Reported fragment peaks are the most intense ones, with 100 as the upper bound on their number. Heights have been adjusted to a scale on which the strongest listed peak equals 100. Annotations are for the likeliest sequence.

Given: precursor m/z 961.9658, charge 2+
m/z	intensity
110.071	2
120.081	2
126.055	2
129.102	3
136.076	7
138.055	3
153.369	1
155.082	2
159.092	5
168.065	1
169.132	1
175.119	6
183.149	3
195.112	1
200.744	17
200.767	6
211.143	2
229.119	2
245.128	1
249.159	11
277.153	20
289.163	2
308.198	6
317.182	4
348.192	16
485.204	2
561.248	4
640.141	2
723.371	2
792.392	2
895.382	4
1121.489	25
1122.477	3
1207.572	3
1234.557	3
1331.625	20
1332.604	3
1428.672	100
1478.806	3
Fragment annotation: {"Imm-F": 120.081, "Imm-Y": 136.076, "y1": 175.119, "int(PL-CO)": 183.149, "int(PP)": 195.112, "int(PL)": 211.143, "int(FP)": 245.128, "a2": 249.159, "b2": 277.153, "y2": 289.163, "int(PPL)": 308.198, "b3": 348.192, "y9 2+": 561.248, "y7": 895.382, "y9": 1121.489, "y10": 1234.557, "y11": 1331.625, "y12": 1428.672}
Candidate: IYAFPPLPESFNEENR
Match probability: 99%
PTMs: none
Formula: C89H127N21O27
Matched intensity: 77%
Cleavages seen: 9 of 15
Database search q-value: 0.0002
From protein: Cytochrome c oxidase subunit 4 (412396, A0A7M7LQ69)
Organism: Apis mellifera
Neutral mass: 1921.917 Da

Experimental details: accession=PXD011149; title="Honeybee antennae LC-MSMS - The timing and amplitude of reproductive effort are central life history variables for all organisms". The sample was sourced from Apis mellifera. Proteins were digested with trypsin. Acquisition was done on Q Exactive.